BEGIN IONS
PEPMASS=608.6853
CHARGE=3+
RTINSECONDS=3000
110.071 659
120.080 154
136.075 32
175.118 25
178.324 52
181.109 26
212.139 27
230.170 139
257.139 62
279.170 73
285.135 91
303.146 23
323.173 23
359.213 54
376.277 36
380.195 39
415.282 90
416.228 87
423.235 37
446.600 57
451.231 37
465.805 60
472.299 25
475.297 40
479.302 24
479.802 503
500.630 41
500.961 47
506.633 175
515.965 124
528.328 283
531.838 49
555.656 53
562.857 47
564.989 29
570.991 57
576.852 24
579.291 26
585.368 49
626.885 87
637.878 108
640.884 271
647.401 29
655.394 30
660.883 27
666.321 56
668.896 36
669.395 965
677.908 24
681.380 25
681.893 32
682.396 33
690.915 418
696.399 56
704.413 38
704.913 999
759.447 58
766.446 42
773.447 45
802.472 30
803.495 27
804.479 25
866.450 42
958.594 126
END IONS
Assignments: {"y(2)": 279.170, "y(3)": 416.228, "y(8)": 866.450, "b(1)": 359.213, "b(2)": 472.299, "b(3)^2": 415.282, "b(4)": 958.594, "b(4)^2": 479.802, "b(5)^2": 528.328, "b(6)^2": 576.852, "b(7)^2": 640.884, "b(8)^2": 669.395, "b(9)^2": 704.913, "b(10)^2": 773.447, "b(8)-17^2": 660.883, "b(9)-17^2": 696.399, "HF-28 internal": 257.139, "HF internal": 285.135, "PPQ internal": 323.173, "PPQG internal": 380.195, "PPQGA internal": 451.231, "imm. H": 110.071, "imm. F": 120.080, "intact tag": 230.170}
Best candidate: [TMT6plex]-ELK[TMT6plex]EPPQGAHFL (near certain, 99%)
Calculated mass: 1823.0347 Da
Intensity explained: 69%
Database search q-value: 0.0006
Order not shown by the fragments: F11-L12

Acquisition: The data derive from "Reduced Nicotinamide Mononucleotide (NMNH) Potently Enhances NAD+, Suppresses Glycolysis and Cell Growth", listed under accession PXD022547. Source organism: Homo sapiens. Proteins were cut into peptides with trypsin. Fragment spectra were generated by HCD and measured on Orbitrap Fusion Lumos.